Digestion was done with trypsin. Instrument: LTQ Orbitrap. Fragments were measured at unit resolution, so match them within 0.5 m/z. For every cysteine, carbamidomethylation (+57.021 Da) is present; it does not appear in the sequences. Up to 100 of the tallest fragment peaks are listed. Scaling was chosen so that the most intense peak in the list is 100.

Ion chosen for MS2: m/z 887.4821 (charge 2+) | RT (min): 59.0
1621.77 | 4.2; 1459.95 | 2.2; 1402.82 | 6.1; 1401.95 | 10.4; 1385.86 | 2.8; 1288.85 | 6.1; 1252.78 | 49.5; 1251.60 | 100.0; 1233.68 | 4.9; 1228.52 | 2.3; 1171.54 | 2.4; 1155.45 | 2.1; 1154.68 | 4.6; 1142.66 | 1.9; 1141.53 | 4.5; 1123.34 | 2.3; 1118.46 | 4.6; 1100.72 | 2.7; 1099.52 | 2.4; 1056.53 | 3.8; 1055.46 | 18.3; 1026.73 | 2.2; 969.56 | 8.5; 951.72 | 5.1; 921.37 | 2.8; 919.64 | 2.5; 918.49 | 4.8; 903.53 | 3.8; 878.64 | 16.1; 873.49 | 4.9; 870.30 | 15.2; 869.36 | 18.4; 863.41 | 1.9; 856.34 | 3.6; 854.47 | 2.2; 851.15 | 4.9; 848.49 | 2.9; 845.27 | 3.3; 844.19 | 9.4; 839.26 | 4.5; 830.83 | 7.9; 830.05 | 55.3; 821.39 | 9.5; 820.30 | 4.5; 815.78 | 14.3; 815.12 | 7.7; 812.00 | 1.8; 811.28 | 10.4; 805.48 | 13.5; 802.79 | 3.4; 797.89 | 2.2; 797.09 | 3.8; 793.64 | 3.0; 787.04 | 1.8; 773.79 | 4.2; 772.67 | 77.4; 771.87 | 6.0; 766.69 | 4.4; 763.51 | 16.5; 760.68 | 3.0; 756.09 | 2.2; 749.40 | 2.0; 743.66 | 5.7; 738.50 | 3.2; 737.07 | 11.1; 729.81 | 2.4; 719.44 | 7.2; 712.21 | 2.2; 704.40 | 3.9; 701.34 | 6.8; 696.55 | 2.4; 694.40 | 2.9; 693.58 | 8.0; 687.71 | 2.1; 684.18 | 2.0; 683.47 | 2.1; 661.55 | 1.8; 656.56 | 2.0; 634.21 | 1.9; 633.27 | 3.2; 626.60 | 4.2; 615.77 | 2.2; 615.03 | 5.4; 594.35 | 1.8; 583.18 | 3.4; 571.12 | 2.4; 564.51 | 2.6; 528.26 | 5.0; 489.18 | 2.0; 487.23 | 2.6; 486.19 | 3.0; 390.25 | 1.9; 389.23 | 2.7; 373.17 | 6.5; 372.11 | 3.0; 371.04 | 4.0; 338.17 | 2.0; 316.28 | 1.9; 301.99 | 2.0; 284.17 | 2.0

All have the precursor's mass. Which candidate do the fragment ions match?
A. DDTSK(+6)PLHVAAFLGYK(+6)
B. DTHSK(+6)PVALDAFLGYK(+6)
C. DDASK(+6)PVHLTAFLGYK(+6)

Candidate C: DDASK(+6)PVHLTAFLGYK(+6). Matches (b and y ions) = 16 for A, 15 for B and 30 for C.

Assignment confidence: 99%
Peak labels: 284.17 is b3-H2O, 316.28 is y2, 371.04 is b4-H2O, 373.17 is y3, 389.23 is b4, 486.19 is y4, 633.27 is y5, 693.58 is y12 2+, 701.34 is b7-H2O, 704.40 is y6, 719.44 is b7, 737.07 is y13 2+, 763.51 is y14-H2O 2+, 772.67 is y14 2+, 805.48 is y7, 821.39 is y15-H2O 2+ or y15-NH3 2+, 830.05 is y15 2+, 856.34 is b8, 878.64 is parent-H2O 2+, 918.49 is y8, 919.64 is y8 M+1, 969.56 is b9, 1055.46 is y9, 1056.53 is y9 M+1, 1141.53 is b11, 1142.66 is b11 M+1, 1154.68 is y10, 1233.68 is y11-H2O, 1251.60 is y11, 1252.78 is y11 M+1, 1288.85 is b12, 1385.86 is y12, 1401.95 is b13, 1402.82 is b13 M+1, 1621.77 is b15